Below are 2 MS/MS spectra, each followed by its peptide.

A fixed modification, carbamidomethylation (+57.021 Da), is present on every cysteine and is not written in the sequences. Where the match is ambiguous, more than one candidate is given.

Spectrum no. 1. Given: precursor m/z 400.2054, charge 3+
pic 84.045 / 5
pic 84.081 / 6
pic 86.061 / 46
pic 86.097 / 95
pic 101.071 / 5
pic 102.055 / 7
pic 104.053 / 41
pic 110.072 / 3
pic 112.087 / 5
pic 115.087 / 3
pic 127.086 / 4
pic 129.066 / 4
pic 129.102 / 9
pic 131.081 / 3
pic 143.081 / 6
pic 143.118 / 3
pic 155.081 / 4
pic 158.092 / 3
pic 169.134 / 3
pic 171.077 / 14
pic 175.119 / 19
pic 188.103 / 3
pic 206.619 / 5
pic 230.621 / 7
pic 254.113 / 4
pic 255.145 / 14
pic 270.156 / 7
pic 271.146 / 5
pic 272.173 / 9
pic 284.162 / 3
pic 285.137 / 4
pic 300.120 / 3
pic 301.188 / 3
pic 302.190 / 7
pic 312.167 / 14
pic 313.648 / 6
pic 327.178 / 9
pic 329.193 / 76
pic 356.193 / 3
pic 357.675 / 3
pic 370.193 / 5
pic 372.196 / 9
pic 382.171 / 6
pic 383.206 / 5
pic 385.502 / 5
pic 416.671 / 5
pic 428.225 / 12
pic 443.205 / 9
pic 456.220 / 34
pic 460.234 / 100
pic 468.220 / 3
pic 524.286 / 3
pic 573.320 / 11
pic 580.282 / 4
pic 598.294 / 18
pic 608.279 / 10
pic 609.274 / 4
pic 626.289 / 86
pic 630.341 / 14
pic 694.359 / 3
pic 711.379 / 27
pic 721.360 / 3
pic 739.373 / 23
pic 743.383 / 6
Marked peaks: 175.12 -> y1 +R | 272.17 -> y2 +P | 329.19 -> y3 +G | 460.23 -> y4 +M | 230.62 -> y4++ | 573.32 -> y5 +L | 630.34 -> y6 +G | 284.16 -> b3 +LGP(+15.99) | 626.29 -> b7 | 739.37 -> b8 +L | 158.09 -> y1-NH3 | 255.15 -> y2-NH3 | 312.17 -> y3-NH3 | 443.21 -> y4-NH3 | 608.28 -> b7-H2O | 721.36 -> b8-H2O | 143.12 -> a2 | 127.09 -> int GP-CO | 143.08 -> int GP(+15.99)-CO | 155.08 -> int GP | 171.08 -> int GP(+15.99) | 86.10 -> immonium L/I | 104.05 -> immonium M | 112.09 -> immonium R-NH3
Match: LGP(+15.99)GPMGLMGPR (high, 85%)
Precursor mass error: -4.6 ppm; Share of listed intensity explained: 65%; From protein: Collagen alpha-2(I) chain (COL1A2, P08123)

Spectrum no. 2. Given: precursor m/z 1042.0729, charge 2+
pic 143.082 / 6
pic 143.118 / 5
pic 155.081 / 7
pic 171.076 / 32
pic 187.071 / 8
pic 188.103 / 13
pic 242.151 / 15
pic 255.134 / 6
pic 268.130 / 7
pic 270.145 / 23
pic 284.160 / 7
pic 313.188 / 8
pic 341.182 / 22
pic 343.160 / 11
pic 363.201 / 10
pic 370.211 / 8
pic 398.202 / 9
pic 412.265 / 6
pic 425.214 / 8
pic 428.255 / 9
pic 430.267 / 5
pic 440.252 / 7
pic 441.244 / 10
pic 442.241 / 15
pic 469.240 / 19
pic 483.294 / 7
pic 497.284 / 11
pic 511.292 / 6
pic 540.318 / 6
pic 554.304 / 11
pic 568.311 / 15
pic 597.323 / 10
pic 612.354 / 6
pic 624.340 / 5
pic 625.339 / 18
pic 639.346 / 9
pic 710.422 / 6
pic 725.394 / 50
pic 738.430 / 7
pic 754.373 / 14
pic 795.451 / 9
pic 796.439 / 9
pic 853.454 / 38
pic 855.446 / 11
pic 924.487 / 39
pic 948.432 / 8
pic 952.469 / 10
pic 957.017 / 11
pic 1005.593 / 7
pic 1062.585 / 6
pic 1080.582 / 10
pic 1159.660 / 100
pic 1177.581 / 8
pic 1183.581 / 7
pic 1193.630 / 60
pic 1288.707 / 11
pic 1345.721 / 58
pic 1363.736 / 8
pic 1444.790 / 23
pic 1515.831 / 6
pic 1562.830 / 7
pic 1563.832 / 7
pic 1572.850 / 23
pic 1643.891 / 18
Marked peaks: 497.28 -> y5 | 554.30 -> y6 +G | 625.34 -> y7 +A | 738.43 -> y8 +I | 1005.59 -> y11 +PLG | 1159.66 -> y13 +PG | 1444.79 -> y16 +VGE | 1515.83 -> y17 +A | 1572.85 -> y18 +G | 1643.89 -> y19 +A | 957.02 -> y22++ +P(+15.99)GV | 284.16 -> b3 +GLP(+15.99) | 341.18 -> b4 +G | 440.25 -> b5 +V | 511.29 -> b6 +A | 568.31 -> b7 +G | 639.35 -> b8 +A | 795.45 -> b10 +VG | 924.49 -> b11 +E | 1288.71 -> b15 | 1345.72 -> b16 +G | 143.12 -> a2 | 313.19 -> a4 | 483.29 -> a6 | 540.32 -> a7 | 143.08 -> int P(+15.99)G-CO | 155.08 -> int PG | 171.08 -> int P(+15.99)G | 187.07 -> int GE | 242.15 -> int GIA | 270.15 -> int P(+15.99)GV | 398.20 -> int P(+15.99)GVAG | 469.24 -> int P(+15.99)GVAGA
Match: GLP(+15.99)GVAGAVGEPGPLGIAGPPGAR (high, 90%)
Precursor mass error: +4.3 ppm; Share of listed intensity explained: 59%; From protein: Collagen alpha-2(I) chain (COL1A2, P08123)

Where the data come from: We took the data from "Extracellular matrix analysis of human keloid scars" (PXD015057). The biological material was derived from Homo sapiens. The proteins had been digested by trypsin. Which instrument? Q Exactive.